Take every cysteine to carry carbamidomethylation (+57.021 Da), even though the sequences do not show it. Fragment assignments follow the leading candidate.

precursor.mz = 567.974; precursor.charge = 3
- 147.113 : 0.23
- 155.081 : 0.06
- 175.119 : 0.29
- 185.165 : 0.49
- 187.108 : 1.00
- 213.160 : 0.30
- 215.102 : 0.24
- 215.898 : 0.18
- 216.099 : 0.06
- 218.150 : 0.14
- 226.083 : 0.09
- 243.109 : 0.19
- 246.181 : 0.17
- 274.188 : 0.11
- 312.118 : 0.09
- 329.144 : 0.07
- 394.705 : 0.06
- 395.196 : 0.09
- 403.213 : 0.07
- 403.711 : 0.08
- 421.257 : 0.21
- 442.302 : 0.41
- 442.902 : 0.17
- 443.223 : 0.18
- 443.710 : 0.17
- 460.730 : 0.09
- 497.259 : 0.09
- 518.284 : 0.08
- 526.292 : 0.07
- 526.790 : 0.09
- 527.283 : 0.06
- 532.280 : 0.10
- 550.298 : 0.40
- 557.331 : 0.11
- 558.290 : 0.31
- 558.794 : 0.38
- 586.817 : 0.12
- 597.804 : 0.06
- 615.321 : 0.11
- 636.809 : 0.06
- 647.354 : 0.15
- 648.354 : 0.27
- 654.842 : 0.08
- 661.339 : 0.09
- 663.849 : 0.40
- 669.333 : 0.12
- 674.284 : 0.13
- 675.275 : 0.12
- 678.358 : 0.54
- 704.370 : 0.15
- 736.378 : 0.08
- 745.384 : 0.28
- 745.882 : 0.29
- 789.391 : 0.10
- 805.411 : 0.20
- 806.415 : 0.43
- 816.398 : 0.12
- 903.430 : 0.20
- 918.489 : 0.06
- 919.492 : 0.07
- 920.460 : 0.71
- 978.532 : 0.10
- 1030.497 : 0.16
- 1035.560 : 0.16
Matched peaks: 147.113 y1 +K; 218.150 y2 +A; 532.280 y5 +NAE; 669.333 y6 +H; 978.532 y9 +PVI; 1035.560 y10 +G; 518.284 y10^2; 586.817 y11^2 +H; 615.321 y12^2 +G; 663.849 y13^2 +P; 442.902 y13^3; 745.384 y14^2 +Y; 497.259 y14^3; 213.160 b2 +VI; 678.358 b13^2; 654.842 y13-H2O^2; 736.378 y14-H2O^2; 185.165 a2; 745.882 y14^2 M+1
Suggested sequence: VIYPGHGPVIHNAEAK
Assignment confidence: firm
Modified residues: none; Calculated mass: 1700.8998 Da; Bond coverage: 11 of 15; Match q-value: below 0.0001; Source protein: Endoribonuclease LACTB2 (LACTB2, Q1LZ83); Residues: 194-209; Precursor neutral mass: 1700.900 Da; Residues the ladder does not order: V1-I2, P8-I10, N12-A13
Probably co-isolated: DVNQQEFVR, 2+, precursor 567.78. Ions: 175.119 y1; 215.102 b2; 274.188 y2; 329.144 b3; 421.257 y3; 550.298 y4; 806.415 y6; 920.460 y7

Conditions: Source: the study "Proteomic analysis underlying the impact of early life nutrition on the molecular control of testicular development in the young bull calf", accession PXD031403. Sample source (organism): Bos taurus. Sample conditions: material: testes parenchyma. Protein cleavage by trypsin. Peptides were fragmented with HCD and the spectra were recorded on Q Exactive.